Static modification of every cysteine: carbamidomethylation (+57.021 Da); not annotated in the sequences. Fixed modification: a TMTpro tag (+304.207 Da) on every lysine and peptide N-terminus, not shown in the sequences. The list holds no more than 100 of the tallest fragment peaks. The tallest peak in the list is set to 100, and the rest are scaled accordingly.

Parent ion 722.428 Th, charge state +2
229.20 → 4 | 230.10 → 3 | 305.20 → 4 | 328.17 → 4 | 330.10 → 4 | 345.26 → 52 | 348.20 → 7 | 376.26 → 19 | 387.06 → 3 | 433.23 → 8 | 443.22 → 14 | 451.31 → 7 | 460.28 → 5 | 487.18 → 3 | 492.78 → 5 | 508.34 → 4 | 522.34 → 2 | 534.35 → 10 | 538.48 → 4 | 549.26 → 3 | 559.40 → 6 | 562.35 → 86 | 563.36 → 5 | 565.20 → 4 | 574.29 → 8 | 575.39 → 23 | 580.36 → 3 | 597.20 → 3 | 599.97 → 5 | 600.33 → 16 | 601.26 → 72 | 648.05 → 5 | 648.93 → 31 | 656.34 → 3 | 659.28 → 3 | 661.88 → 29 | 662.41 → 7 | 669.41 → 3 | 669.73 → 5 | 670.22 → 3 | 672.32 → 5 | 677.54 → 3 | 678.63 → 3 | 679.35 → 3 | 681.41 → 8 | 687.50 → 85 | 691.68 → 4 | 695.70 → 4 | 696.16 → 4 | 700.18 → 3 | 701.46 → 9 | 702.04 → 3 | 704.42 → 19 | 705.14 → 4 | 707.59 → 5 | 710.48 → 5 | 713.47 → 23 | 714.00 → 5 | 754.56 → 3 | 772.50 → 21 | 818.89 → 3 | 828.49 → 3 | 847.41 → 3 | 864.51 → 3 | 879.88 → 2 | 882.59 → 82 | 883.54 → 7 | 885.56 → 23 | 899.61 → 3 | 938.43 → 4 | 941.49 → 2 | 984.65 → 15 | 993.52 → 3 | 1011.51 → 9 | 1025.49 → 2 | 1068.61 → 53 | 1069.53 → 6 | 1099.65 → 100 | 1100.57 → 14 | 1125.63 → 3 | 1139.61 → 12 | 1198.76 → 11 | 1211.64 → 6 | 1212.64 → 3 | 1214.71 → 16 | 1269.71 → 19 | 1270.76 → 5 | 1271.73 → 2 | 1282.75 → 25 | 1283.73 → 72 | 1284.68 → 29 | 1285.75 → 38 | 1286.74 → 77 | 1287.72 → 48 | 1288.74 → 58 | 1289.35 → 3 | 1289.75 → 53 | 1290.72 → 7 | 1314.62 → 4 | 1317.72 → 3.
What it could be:
  AGEPLLVDVAR - high, 99%
Chemical formula: C58[13C]7H111N15[15N]2O19
Monoisotopic mass: 1442.8418 Da
Bonds covered: 9 of 10
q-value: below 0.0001
Protein: Protein-disulfide isomerase (KY5_1329, A0A291Q4B7)
Residues: 89-99
Observed mass: 1442.841 Da
Order not fixed by the main ion series: P4-L5
Peak assignments: 1099.65 = b8; 562.35 = b3; 882.59 = y8; 1068.61 = y10; 345.26 = y3; 713.47 = p-H2O 2+; 885.56 = b6; 772.50 = b5; 1269.71 = b10; 376.26 = b1; 984.65 = b7; 1100.57 = b8 iso1; 443.22 = y4-NH3; 1198.76 = b9; 534.35 = a3; 1011.51 = y9; 433.23 = b2; 348.20 = a1; 883.54 = y8 iso1; 1069.53 = y10 iso1; 559.40 = y5; 1270.76 = b10 iso1; 460.28 = y4; 672.32 = y6; 563.36 = b3 iso1; 229.20 = y2-NH3; 754.56 = b5-H2O; 864.51 = y8-H2O; 993.52 = y9-H2O

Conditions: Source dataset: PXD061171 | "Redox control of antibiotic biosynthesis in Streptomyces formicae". Taxonomy: Streptomyces formicae. Conditions of this sample: material: whole-cell biomass; medium: SFM agar; time: 5 days growth. Peptides were generated by digestion with trypsin. Recorded with CID fragmentation (instrument: Orbitrap Eclipse). Low-resolution MS/MS; allow 0.5 m/z on fragment masses.